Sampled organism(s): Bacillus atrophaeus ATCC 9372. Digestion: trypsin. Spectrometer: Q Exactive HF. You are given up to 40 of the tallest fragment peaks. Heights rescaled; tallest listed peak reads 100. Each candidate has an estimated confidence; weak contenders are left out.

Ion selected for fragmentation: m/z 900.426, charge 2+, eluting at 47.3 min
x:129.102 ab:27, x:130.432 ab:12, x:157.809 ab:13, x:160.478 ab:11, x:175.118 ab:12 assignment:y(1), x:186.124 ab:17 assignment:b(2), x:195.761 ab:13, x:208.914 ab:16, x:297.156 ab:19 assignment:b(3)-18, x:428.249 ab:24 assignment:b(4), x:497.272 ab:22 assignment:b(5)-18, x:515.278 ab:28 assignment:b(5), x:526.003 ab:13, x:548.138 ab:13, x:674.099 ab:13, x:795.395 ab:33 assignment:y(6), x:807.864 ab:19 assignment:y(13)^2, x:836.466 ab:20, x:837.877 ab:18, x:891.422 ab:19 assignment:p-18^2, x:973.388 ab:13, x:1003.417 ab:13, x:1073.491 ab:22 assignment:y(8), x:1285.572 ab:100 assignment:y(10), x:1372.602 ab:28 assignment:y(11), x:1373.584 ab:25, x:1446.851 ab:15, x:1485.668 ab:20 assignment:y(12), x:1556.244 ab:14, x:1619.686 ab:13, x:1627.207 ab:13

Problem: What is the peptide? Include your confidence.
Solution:
#1 GKELSPDYDFKTEDR: high

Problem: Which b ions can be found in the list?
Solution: b2, b4 and b5.

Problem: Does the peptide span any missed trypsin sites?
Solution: n = 2; after K2 and K11.

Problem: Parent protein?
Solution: High affinity arginine ABC transporter binding lipoprotein (BATR1942_10300, A0ABM5LZ24), residues 152 to 166.